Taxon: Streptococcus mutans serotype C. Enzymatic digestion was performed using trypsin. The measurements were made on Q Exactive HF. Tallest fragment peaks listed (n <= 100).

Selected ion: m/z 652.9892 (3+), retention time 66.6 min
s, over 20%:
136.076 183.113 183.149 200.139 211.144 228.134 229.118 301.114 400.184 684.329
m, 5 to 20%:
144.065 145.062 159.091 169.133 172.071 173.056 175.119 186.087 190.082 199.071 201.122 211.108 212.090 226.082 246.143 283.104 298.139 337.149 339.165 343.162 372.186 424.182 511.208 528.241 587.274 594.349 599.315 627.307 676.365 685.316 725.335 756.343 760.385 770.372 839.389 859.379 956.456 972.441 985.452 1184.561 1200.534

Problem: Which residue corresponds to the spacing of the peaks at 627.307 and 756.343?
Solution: Delta = 129.036; match: glutamate (E) (residue mass 129.043).

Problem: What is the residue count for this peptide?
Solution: Residues: 17.

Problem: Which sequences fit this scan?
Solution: DGQVQVEVENVKQEENI
Reliability: 0.99

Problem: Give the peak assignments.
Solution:
a(2) 145.06
b(2) 173.06
y(2)-H2O 228.13
y(2)-NH3 229.12
y(2) 246.14
b(3)-H2O 283.10
b(3) 301.11
internal VEN 343.16
y(6)-NH3^2 372.19
b(4) 400.18
b(5)-NH3 511.21
b(5) 528.24
a(6) 599.32
b(6) 627.31
b(7) 756.34
y(6) 760.39
y(13)-H2O^2 770.37
y(8)-NH3 956.46
y(10)-NH3 1184.56

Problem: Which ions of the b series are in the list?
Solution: b2, b3, b4, b5, b6 and b7.

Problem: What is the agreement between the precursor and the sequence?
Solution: Against the calculated m/z of 652.9885, the error is +1.1 ppm.

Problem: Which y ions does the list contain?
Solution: y2 and y6.